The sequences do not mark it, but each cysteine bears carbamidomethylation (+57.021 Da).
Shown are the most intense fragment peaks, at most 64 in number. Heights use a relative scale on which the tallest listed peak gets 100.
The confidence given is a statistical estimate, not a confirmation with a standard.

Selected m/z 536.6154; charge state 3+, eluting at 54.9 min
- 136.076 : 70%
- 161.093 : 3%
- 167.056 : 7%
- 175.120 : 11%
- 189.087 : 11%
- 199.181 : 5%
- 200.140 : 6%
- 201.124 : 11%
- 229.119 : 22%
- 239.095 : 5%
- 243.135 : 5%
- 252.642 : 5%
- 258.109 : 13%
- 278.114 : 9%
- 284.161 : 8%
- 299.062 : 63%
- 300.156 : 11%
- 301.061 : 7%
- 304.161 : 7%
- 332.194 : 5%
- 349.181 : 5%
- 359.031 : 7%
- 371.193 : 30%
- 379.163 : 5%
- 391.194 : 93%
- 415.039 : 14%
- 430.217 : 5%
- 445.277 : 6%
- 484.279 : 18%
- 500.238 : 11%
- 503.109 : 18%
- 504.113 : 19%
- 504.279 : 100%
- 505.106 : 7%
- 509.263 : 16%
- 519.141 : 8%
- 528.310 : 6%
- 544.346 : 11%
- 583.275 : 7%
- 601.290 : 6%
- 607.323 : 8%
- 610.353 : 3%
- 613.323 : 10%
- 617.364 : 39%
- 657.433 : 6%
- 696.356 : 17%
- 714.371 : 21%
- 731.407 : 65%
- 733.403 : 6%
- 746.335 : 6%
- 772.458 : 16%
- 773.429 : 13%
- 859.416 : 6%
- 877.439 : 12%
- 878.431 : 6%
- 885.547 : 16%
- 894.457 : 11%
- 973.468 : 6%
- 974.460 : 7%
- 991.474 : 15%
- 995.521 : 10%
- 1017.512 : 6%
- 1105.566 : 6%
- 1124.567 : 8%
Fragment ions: 175.120 y1, 304.161 y2, 391.194 y3, 504.279 y4, 252.642 y4++, 617.364 y5, 731.407 y6, 995.521 y8, 1124.567 y9, 229.119 b2, 300.156 b3, 371.193 b4, 484.279 b5, 613.323 b6, 714.371 b7, 877.439 b8, 991.474 b9, 696.356 b7-H2O, 859.416 b8-H2O, 973.468 b9-H2O, 974.460 b9-NH3, 201.124 a2, 243.135 int IE, 258.109 int DAA, 278.114 int YN, 379.163 int TYN, 136.076 imm Y
Peptide: IDAAIETYNLLSER
Reliability: firm
Competing matches: n/a
Formula: C70H114N18O25 | From protein: Ribonucleoside-diphosphate reductase large subunit (RRM1, P23921) | Protein's organism: Homo sapiens | Precursor neutral mass: 1606.824 Da

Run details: The sample originates from Homo sapiens. Spectra were acquired by HCD fragmentation.